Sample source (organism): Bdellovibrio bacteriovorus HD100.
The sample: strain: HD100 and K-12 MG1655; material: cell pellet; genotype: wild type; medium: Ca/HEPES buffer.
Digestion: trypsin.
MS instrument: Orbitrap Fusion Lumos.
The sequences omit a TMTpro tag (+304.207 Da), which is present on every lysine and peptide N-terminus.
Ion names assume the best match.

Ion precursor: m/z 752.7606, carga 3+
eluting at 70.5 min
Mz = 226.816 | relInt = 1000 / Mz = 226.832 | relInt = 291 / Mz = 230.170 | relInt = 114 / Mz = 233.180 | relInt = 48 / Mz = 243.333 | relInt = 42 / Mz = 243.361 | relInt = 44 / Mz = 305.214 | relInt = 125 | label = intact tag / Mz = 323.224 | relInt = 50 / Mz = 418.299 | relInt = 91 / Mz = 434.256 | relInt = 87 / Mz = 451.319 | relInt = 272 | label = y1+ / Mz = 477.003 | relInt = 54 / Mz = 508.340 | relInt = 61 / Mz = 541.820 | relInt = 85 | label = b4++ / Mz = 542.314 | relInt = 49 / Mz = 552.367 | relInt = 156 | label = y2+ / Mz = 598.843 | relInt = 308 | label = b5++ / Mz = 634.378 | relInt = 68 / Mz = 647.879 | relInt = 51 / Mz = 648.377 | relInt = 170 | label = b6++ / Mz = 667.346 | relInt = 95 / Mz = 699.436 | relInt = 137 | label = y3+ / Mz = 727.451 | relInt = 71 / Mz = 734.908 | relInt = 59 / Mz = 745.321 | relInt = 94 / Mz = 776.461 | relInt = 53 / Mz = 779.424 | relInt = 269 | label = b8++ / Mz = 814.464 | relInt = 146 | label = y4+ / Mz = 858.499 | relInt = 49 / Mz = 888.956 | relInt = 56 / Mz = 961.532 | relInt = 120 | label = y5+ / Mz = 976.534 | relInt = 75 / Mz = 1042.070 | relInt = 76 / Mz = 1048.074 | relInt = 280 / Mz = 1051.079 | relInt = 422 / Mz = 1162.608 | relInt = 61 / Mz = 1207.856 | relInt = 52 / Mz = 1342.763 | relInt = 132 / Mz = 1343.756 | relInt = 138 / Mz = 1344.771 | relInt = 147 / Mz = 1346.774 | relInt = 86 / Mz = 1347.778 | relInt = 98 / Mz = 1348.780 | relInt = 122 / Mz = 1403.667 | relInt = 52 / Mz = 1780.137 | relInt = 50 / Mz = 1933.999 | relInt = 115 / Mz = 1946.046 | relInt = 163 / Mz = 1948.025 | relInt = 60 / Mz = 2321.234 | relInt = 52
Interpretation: SKEENVFDFTK (confidence 0.99)
Error: -0.9 ppm; Share of listed intensity explained: 27%; Backbone bonds with an ion: 7 of 10; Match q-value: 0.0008; Species: Bdellovibrio bacteriovorus; Order taken from the database: S1-E4